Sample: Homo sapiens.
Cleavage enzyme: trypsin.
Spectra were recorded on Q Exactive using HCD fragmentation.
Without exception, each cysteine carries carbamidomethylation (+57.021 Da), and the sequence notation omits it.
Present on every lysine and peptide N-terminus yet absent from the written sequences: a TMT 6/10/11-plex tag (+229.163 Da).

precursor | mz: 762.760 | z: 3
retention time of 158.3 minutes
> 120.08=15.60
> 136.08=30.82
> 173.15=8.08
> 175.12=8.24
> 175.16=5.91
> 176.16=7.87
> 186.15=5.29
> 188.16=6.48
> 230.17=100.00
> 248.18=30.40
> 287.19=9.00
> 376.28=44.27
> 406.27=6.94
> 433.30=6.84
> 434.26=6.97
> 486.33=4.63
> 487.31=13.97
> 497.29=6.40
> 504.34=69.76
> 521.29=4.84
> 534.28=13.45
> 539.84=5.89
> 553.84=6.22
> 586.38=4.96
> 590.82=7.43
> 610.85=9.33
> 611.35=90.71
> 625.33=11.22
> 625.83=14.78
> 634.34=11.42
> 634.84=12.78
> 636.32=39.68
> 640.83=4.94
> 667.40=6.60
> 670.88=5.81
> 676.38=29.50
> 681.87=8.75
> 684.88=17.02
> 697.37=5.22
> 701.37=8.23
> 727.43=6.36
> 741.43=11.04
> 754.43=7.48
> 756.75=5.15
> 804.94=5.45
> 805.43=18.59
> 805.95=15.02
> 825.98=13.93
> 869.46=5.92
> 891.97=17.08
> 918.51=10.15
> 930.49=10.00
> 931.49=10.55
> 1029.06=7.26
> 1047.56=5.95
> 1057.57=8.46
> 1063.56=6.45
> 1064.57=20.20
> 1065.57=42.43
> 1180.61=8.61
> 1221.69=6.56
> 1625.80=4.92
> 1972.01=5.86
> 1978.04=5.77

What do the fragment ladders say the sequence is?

Taking the precursor at m/z 762.760 with its charge of 3+, we get a neutral mass of 2285.258 Da.

y ladder from the C-terminus, baseline water + proton = 19.018:
y1 376.28: +357.26 = K(+229.16)
y2 504.34: +128.06 = Q
y4 676.38: +172.04 = a gap consistent with D + G
y5 805.43: +129.05 = E
y6 918.51: +113.08 = L/I
y7 1065.57: +147.06 = F
y8 1180.61: +115.04 = D
What is left from the last y ion to MH+: 1105.66 = a gap (residues unknown)

b series, reading in from the N-terminus, initial value a proton (1.007):
b1 287.19: +286.18 = G with the terminal +229.16
b2 434.26: +147.07 = F
b3 521.29: +87.03 = S
b4 636.32: +115.03 = D
b? 1221.69: +585.37 = a gap (residues unknown)

From b 636.32, y 1180.61 and the neutral mass: 470.34 = a gap consistent with K(+229.16) + L/I

Sequence with mass gaps: GFSD[470.34 Da]DFLE[172.04 Da]QK. Any L could be I.

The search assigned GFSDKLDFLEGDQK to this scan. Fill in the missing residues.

K(+229.16)L accounts for the 470.34 gap (calc. 470.342).
GD accounts for the 172.04 gap (calc. 172.048).
The whole peptide comes to 2285.251 Da, against 2285.258 measured.

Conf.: 0.99
Peaks accounted for: y1 = 376.28; y2 = 504.34; y4 = 676.38; y5 = 805.43; y6 = 918.51; y7 = 1065.57; y8 = 1180.61; y10^2 = 825.98; b1 = 287.19; b2 = 434.26; b3 = 521.29; b4 = 636.32; b5^2 = 497.29; b6^2 = 553.84; b7 = 1221.69; b7^2 = 611.35; b8^2 = 684.88; b9^2 = 741.43; b10^2 = 805.95; b12^2 = 891.97; y2-18 = 486.33; y2-17 = 487.31; a2 = 406.27; p-18^3 = 756.75; internal-DKL = 586.38; imm. F = 120.08; tag ion = 230.17